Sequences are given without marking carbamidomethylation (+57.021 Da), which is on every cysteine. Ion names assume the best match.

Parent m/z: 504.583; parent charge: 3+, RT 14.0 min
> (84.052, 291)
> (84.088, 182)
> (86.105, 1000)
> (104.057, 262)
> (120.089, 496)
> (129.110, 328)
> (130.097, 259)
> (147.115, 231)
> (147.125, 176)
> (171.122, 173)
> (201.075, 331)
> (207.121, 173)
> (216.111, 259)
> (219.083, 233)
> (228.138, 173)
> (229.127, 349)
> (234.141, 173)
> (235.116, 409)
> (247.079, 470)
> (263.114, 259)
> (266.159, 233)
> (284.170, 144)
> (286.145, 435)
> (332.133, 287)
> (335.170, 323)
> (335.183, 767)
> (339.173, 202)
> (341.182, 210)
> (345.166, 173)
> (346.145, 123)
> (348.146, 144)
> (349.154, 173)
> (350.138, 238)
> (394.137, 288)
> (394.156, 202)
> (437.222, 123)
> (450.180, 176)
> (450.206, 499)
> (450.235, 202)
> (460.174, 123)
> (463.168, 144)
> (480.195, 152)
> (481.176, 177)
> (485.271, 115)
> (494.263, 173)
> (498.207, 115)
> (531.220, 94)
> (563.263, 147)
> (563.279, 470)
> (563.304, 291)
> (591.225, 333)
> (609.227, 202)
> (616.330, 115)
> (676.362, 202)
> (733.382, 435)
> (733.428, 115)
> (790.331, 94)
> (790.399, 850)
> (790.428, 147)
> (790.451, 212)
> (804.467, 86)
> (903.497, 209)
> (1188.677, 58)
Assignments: y8 at 790.399 | y4 at 450.206 | b2 at 247.079 | y5 at 563.279 | y7 at 733.382 | b5-H2O at 591.225 | y3 at 335.170 | b3 at 394.137 | a2 at 219.083 | y1 at 147.115 | y9 at 903.497 | b5 at 609.227 | y6 at 676.362 | b4 at 481.176 | b4-H2O at 463.168
What it could be: {"MDFSQLGGLLDGMK": "99%"}
Modifications: none
Calculated monoisotopic mass: 1510.7160 Da
Explained intensity: 31%
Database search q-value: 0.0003
Organism: Helicobacter pylori
Order not shown by the fragments: M1-D2, G12-M13

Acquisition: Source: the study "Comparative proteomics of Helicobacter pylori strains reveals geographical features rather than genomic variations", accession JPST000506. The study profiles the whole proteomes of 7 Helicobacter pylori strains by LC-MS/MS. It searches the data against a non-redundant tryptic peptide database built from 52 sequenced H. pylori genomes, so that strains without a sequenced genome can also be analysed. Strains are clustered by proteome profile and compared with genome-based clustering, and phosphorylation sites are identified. Conditions of this sample: organism: Helicobacter pylori. Proteins were subjected to digestion with trypsin.